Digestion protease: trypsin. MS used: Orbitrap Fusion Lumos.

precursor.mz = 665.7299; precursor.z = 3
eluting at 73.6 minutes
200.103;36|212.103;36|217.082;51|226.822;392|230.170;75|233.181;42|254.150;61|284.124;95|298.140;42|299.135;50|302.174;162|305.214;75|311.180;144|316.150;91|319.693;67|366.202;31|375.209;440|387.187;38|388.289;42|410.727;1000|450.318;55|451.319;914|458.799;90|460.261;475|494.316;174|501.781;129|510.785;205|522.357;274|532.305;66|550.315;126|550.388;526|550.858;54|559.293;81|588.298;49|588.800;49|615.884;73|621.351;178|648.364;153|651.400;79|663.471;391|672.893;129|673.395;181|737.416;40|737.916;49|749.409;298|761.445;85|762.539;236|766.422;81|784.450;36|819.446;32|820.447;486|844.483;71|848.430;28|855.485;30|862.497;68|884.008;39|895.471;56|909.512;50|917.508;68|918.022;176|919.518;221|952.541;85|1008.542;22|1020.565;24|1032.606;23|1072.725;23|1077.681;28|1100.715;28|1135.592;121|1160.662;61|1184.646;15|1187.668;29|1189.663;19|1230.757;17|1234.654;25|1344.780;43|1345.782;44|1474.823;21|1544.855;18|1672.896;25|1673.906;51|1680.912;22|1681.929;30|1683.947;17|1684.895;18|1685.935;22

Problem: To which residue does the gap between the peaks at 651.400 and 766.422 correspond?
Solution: Measured gap 115.022 versus residue mass 115.027: a match to aspartate (D).

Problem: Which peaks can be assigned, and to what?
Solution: tag ion (305.214), y1 (451.319), b5++ (458.799), b6++ (494.316), y2 (522.357), b7++ (550.858), y3 (651.400), b9++ (672.893), b9++ isotope (673.395), b10++ (737.416), b10++ isotope (737.916), y4 (766.422), y5 (895.471), b7 (1100.715), b9 (1344.780), b9 isotope (1345.782), b11 (1544.855)

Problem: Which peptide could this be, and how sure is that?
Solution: (+304.21)-RQLLTALEDEAK(+304.21)
Probability: 99%
Likely co-fragmented peptide: (+304.21)-AGSGALTLGQPNSPGVPADFAK(+304.21), 4+, precursor 666.62. Ions: b5 (648.364), b6 (761.445), y4 (784.450), y5 (855.485), b7 (862.497), y6 (952.541), b9 (1032.606), b10 (1160.662)